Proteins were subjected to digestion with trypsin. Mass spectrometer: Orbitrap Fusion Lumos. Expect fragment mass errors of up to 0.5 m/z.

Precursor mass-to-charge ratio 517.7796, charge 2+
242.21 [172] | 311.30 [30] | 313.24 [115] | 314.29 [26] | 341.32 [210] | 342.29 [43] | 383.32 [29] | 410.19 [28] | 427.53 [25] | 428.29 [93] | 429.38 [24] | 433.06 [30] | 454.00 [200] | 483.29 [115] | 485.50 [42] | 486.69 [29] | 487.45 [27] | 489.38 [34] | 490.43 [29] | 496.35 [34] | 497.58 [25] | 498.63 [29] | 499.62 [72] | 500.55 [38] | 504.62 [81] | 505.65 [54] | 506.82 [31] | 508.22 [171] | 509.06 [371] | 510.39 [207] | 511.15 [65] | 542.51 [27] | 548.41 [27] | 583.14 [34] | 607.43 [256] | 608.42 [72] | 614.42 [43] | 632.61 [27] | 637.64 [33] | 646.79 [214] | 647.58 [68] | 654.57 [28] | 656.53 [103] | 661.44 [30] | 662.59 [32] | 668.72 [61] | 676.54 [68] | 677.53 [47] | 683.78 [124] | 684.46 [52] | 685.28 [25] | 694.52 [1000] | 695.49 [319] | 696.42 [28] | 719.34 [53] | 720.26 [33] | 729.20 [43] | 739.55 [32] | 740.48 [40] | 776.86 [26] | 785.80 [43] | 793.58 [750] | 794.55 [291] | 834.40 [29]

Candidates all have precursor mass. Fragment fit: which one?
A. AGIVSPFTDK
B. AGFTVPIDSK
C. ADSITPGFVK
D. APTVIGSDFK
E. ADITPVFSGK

The answer is A. The matched b and y ions number 8 for A, 1 for B, 0 for C, 2 for D and 1 for E.

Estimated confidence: firm, 99%
Peak annotations: y4 = 510.39 | y5 = 607.43 | y6 = 694.52 | y7 = 793.58 | y8(2+) = 454.00 | b3 = 242.21 | b4 = 341.32 | b5 = 428.29 | a4 = 313.24 | precursor-18(2+) = 509.06 | b5+i = 429.38 | y5+i = 608.42 | y6+i = 695.49 | y7+i = 794.55